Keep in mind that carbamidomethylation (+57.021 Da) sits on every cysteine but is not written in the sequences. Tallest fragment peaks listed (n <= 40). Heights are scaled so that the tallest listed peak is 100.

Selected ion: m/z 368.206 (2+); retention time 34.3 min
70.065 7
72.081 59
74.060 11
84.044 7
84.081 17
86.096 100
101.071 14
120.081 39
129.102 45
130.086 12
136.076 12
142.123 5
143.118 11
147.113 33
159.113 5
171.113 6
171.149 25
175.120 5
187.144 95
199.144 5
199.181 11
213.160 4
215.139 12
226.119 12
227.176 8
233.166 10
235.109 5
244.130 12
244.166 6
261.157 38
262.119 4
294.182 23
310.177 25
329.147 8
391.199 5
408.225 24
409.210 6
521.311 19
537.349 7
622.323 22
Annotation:
  72.081 Imm-V
  84.081 Imm-K-NH3
  86.096 Imm-L/I
  120.081 Imm-F
  129.102 y1-H2O
  130.086 y1-NH3
  143.118 a2
  147.113 y1
  171.113 b2
  294.182 y2
  329.147 int GGVD
  391.199 y3-H2O
  409.210 y3
  622.323 y6
Proposed peptide: LGGVDFK [0.99]
Molecular formula: C34H54N8O10; Share of listed intensity explained: 50%; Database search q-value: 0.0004; Precursor neutral mass: 734.397 Da; Stretches of unproven order: G3-V4

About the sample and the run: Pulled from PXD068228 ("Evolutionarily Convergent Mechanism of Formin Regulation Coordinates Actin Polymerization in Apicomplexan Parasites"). Sampled organism(s): Toxoplasma gondii ME49. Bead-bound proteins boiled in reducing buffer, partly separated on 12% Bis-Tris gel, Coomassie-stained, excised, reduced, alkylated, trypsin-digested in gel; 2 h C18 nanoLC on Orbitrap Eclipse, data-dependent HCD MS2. Recorded for this sample: strain: ME49; extract: in-gel tryptic digest. The protein sample was treated with trypsin for digestion. The instrument in this experiment was Orbitrap Eclipse.